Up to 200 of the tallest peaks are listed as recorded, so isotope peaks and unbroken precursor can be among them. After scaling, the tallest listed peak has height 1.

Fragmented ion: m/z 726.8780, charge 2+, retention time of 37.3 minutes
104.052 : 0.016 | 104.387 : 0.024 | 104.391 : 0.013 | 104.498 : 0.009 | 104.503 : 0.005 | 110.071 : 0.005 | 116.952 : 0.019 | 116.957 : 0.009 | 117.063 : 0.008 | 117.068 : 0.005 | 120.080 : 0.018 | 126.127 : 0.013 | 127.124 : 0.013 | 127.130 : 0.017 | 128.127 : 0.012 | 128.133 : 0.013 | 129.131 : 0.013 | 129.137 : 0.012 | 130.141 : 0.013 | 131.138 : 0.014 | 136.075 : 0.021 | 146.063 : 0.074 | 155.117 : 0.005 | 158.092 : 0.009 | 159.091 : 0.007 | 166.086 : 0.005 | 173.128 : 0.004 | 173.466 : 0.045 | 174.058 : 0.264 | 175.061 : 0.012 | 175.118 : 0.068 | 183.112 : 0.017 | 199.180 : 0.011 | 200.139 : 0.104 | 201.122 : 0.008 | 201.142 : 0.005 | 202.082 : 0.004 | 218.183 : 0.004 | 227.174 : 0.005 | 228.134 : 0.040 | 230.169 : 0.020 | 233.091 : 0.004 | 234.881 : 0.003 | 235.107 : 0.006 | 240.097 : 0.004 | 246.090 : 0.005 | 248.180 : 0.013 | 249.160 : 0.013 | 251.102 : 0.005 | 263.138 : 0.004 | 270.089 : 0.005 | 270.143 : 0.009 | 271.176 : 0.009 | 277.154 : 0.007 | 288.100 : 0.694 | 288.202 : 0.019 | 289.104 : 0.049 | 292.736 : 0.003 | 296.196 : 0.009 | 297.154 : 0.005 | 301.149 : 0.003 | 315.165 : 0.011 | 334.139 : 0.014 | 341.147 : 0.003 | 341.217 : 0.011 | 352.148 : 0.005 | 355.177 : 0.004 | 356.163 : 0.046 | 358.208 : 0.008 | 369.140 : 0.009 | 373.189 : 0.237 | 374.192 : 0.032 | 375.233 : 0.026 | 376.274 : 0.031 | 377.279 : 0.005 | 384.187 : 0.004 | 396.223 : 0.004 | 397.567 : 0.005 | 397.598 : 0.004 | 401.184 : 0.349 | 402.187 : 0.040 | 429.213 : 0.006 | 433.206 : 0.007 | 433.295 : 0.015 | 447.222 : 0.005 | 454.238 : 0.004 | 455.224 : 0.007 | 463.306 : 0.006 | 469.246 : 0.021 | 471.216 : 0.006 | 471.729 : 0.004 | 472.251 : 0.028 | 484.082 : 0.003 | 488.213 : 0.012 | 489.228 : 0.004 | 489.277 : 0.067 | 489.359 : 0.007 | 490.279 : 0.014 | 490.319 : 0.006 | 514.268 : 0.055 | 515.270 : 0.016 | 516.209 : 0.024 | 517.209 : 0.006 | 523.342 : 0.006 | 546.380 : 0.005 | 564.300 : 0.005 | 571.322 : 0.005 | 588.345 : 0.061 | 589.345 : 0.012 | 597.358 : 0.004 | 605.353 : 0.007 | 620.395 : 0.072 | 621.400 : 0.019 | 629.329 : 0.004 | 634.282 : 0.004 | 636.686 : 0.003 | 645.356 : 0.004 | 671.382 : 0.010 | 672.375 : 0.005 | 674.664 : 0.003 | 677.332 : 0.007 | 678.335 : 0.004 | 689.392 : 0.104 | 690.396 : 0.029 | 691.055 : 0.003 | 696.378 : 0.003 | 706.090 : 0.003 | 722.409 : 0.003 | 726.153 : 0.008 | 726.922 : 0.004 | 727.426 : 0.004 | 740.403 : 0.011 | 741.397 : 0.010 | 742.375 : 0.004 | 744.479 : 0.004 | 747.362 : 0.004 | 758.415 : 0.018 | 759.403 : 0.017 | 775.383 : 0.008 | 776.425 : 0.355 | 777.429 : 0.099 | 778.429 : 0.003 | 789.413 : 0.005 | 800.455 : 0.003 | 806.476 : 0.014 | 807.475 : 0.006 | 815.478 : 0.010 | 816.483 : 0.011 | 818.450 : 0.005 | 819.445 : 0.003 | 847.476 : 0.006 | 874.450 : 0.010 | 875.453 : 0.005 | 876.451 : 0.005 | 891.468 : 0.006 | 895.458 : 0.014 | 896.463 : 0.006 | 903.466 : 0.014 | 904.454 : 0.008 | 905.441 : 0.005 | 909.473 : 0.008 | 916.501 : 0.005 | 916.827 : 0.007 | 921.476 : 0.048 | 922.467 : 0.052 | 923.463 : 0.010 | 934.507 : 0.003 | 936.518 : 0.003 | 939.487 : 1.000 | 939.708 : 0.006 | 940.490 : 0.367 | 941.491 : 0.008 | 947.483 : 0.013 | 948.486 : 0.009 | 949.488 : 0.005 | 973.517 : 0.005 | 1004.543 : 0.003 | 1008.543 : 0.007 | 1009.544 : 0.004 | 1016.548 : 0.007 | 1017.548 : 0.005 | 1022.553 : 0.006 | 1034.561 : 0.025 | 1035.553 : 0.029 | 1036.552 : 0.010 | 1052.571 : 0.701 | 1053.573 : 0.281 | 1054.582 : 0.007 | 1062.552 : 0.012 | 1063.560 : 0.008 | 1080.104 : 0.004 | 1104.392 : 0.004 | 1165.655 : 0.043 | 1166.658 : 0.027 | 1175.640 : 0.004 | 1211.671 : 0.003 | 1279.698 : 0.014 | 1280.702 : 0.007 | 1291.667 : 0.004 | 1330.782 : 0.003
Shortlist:
- [+42.0106]-MNIIYSTVNSLR (99%)
PTMs: acetylation on the N-terminus; Protein: Autophagy-related protein 3 (CTHT_0011910, G0S107); Residues: 1-12; Precursor neutral mass: 1451.741 Da
Peak assignments: y8 at 939.487, y9 at 1052.571, b2 at 288.100, y8+i at 940.490, y7 at 776.425, b3 at 401.184, y9+i at 1053.573, b1 at 174.058, a3 at 373.189, int. NI-CO at 200.139, y6 at 689.392, y7+i at 777.429, a1 at 146.063, y1 at 175.118, y4 at 489.277, y5 at 588.345, b4 at 514.268, y8-NH3 at 922.467, b2+i at 289.104, y8-H2O at 921.476, y10 at 1165.655, b3+i at 402.187, int. NI at 228.134, a3+i at 374.192, y9-NH3 at 1035.553, y6+i at 690.396, y4-NH3 at 472.251, y10+i at 1166.658, y3 at 375.233, y9-H2O at 1034.561, immonium Y at 136.075, y2 at 288.202, y7-H2O at 758.415, int. TV-H2O at 183.112, y7-NH3 at 759.403, reporter ion at 127.130, b4+i at 515.270, immonium M at 104.052, y4+i at 490.279, reporter ion at 131.138, int. YST-H2O at 334.139, y11 at 1279.698, reporter ion at 129.131, reporter ion at 130.141, reporter ion at 127.124, reporter ion at 128.133, reporter ion at 126.127, int. IY-CO at 249.160, y5+i at 589.345, reporter ion at 128.127, b1+i at 175.061, reporter ion at 129.137, int. TVN at 315.165, int. II-CO at 199.180, int. NII at 341.217, y6-H2O at 671.382, y8-NH3+i at 923.463, y9-NH3+i at 1036.552, y2-NH3 at 271.176, y1-NH3 at 158.092, y8+2i at 941.491, int. TV at 201.122, y3-NH3 at 358.208, b5 at 677.332, int. IY at 277.154, y11+i at 1280.702, y9+2i at 1054.582, int. YST at 352.148, int. NI-CO+i at 201.142, int. YS at 251.102, int. TVN-H2O at 297.154, y5-NH3 at 571.322, int. II at 227.174, b2-H2O at 270.089, int. TV-CO at 173.128, int. NS at 202.082, int. YS-H2O at 233.091, b5+i at 678.335, y7+2i at 778.429, int. VNS at 301.149

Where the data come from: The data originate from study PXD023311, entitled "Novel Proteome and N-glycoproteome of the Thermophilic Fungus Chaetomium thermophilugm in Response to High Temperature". The sample originates from Thermochaetoides thermophila. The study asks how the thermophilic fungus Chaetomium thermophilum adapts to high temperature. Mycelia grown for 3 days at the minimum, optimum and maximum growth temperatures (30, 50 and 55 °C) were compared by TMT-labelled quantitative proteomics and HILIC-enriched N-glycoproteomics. The peptides result from digestion with trypsin. The instrument was Q Exactive Plus, and the fragmentation method was HCD.